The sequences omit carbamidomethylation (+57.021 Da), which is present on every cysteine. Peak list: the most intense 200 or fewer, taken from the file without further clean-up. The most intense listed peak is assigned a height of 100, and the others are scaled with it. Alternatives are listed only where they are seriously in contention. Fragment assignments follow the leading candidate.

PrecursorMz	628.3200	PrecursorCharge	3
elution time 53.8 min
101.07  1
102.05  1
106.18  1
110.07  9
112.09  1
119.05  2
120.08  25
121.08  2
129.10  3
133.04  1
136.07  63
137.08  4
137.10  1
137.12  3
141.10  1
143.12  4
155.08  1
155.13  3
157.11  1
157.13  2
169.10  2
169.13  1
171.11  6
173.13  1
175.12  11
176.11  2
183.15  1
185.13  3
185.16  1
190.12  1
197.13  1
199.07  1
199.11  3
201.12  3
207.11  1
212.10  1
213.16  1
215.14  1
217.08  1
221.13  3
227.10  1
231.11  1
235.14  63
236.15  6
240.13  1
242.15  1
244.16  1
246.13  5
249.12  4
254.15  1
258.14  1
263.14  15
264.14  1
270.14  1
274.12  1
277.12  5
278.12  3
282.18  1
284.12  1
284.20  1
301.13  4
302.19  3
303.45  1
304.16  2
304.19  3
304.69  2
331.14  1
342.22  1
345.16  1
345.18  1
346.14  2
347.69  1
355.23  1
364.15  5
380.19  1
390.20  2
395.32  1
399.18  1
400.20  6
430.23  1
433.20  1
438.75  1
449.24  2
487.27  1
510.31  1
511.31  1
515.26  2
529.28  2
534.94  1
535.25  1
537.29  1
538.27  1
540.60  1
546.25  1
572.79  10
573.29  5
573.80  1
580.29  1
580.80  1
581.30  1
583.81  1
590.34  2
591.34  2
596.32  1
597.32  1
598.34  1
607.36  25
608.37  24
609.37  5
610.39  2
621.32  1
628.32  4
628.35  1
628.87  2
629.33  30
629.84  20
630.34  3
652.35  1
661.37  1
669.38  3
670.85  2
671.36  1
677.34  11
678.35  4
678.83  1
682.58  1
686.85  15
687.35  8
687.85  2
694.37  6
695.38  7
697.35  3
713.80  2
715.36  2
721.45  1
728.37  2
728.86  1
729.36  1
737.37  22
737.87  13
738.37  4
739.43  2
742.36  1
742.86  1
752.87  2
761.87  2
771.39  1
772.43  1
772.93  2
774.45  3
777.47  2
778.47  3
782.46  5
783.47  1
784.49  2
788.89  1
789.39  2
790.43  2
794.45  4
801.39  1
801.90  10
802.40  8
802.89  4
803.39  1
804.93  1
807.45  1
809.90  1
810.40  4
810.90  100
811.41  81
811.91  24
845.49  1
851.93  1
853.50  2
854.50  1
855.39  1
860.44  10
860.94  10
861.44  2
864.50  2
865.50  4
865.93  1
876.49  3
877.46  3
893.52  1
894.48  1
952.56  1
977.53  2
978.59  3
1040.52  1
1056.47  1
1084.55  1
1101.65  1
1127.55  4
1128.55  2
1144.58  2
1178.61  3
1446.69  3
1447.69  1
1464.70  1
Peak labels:
- y1 +R, 175.12
- y2 +E, 304.16
- y5 +PHR, 694.37
- y5(2+), 347.69
- y6 +I, 807.45
- y7 +S, 894.48
- y8(2+) +Y, 529.28
- y9 +S, 1144.58
- y9(2+), 572.79
- y11(2+) +DI, 686.85
- y12(2+) +T, 737.37
- y13(2+) +F, 810.90
- y14(2+) +V, 860.44
- b2 +YV, 263.14
- y1-18, 157.11
- y4-17, 580.29
- y5-17, 677.34
- y6-17, 790.43
- y7-17, 877.46
- y8-17, 1040.52
- y9-17, 1127.55
- y12-18(2+), 728.37
- y13-18(2+), 801.90
- y14-17(2+), 851.93
- a2, 235.14
- parent(3+), 628.32
- int IS-28, 173.13
- int TD-18, 199.07
- int IS, 201.12
- int TD, 217.08
- int FT-28, 221.13
- int FT-18, 231.11
- int FT, 249.12
- int FTD-18, 346.14
- int FTD, 364.15
- imm. E, 102.05
- imm. H, 110.07
- imm. R-17, 112.09
- imm. F, 120.08
- imm. Y, 136.07
- imm. F M+1, 121.08
- imm. Y M+1, 137.08
- a2 M+1, 236.15
- b2 M+1, 264.14
- y9(2+) M+1, 573.29
- y9(2+) M+2, 573.80
- y5-17 M+1, 678.35
- y11(2+) M+1, 687.35
- y11(2+) M+2, 687.85
- y12-18(2+) M+1, 728.86
- y12(2+) M+1, 737.87
- y12(2+) M+2, 738.37
- y13-18(2+) M+1, 802.40
- y13-18(2+) M+2, 802.89
- y13-18(2+) M+3, 803.39
- y13(2+) M+1, 811.41
- y13(2+) M+2, 811.91
- y14(2+) M+1, 860.94
- y14(2+) M+2, 861.44
- y9-17 M+1, 1128.55
Sequence: YVFTDISYSIPHRER
Confidence: 0.99
Modifications: none
Calculated mass: 1881.9373 Da
Neutral mass: 1881.938 Da
Order taken from the database: D5-I6, P11-R13

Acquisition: The sample derives from Homo sapiens. Experimental condition: strain: HEK293; material: cells; method: SILAC labelling; fraction: 06. Proteolysis: trypsin. Precursors were fragmented using HCD.